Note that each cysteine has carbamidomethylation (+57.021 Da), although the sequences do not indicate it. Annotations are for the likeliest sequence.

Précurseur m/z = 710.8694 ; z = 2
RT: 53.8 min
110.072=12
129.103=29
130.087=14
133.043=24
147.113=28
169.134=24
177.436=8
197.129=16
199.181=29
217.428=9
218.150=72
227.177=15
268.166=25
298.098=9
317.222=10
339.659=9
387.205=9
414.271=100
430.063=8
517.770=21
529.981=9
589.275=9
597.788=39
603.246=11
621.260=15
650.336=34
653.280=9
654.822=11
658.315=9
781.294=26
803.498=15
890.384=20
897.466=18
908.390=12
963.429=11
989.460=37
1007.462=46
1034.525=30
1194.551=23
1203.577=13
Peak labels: y1+ +K (147.113) | y2+ +A (218.150) | y3+ +V (317.222) | y4+ +P (414.271) | y9+ (897.466) | y10+ +H (1034.525) | y10++ (517.770) | y11+ +C (1194.551) | y11++ (597.788) | b2+ +IL (227.177) | b3+ +C (387.205) | b6++ +HN(-17.03)G (339.659) | b8+ +ET (908.390) | b9+ +V (1007.462) | b11+ +PV (1203.577) | y1-H2O+ (129.103) | y1-NH3+ (130.087) | y11-NH3++ (589.275) | b8-H2O+ (890.384) | b9-H2O+ (989.460) | a2+ (199.181) | int VP-CO (169.134) | int VP (197.129) | int PVA (268.166) | int CH (298.098) | immonium H (110.072) | immonium C(cam) (133.043)
Candidate: ILCHN(-17.03)GETVPVAK (leaning, 70%)

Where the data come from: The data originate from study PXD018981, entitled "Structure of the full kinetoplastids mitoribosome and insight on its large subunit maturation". The study covers Leishmania tarentolae and Trypanosoma cruzi cruzi. The digesting enzyme was trypsin. The mass spectrometer was Q Exactive.